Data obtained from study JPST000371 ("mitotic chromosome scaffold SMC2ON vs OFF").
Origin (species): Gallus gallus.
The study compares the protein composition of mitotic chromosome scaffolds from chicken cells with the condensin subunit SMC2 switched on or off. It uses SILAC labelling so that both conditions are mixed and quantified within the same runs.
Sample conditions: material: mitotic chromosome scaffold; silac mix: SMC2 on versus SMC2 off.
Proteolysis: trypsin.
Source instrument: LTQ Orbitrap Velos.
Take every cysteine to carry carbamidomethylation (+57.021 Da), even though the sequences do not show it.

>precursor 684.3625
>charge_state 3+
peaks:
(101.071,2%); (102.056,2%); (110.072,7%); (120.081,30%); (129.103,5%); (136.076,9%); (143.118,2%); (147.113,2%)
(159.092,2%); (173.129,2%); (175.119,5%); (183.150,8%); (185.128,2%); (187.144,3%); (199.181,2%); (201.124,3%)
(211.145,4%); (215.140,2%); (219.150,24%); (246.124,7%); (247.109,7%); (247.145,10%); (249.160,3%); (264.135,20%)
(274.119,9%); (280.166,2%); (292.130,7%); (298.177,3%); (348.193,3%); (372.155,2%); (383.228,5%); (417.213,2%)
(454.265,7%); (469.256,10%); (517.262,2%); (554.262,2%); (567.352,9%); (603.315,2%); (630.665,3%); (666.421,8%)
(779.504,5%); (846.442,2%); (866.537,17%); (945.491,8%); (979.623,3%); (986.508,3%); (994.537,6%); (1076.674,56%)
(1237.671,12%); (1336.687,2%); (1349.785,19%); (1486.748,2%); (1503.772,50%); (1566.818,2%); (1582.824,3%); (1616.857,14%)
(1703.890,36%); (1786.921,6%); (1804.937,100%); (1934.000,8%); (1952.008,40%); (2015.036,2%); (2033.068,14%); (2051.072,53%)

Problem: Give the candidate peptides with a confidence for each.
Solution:
  VFTSLHESRPLSLDFFR (very strong, 99%)

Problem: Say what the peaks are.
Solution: y1 175.119, y3 469.256, y8 994.537, y10 1237.671, y12 1503.772, y13 1616.857, y14 1703.890, y15 1804.937, y16 1952.008, b2 247.145, b3 348.193, b14 1582.824, y12-17 1486.748, y15-18 1786.921, y16-18 1934.000, b4-18 417.213, a2 219.150, parent 2051.072, int SL-28 173.129, int PL-28 183.150, int SL 201.124, int PL 211.145, int PLS-18 280.166, int PLS 298.177, E immonium 102.056, H immonium 110.072, F immonium 120.081